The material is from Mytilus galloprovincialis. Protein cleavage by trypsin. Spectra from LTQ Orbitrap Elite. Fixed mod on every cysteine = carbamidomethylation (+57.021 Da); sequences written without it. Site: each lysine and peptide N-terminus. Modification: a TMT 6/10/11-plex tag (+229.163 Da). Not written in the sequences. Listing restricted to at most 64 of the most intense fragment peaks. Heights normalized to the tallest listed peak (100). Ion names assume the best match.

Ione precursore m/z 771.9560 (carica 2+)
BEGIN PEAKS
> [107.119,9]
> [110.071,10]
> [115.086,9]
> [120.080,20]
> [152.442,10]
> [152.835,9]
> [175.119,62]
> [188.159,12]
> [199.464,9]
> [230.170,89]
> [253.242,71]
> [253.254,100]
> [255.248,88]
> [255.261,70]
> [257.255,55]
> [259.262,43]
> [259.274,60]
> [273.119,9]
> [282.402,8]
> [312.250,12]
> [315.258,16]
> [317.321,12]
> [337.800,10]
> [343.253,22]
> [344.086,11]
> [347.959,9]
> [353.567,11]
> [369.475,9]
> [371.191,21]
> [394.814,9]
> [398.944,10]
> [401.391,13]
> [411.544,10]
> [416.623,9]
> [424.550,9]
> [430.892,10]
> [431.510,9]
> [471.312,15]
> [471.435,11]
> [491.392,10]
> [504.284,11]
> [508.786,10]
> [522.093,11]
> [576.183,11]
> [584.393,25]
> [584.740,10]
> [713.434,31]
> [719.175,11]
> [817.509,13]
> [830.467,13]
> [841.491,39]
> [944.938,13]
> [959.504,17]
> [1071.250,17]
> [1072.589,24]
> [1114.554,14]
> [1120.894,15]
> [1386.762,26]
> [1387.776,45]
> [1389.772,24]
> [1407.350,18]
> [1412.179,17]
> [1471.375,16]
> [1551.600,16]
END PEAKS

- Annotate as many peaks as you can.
  175.119 = y1, 830.467 = y7, 959.504 = y8, 1072.589 = y9, 343.253 = b1, 471.312 = b2, 584.393 = b3, 713.434 = b4, 841.491 = b5, 273.119 = y2-NH3, 315.258 = a1, 230.170 = whole tag

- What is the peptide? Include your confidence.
  LQLEQLLSVDR [almost certain, 99%]

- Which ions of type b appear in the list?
  b1, b2, b3, b4 and b5.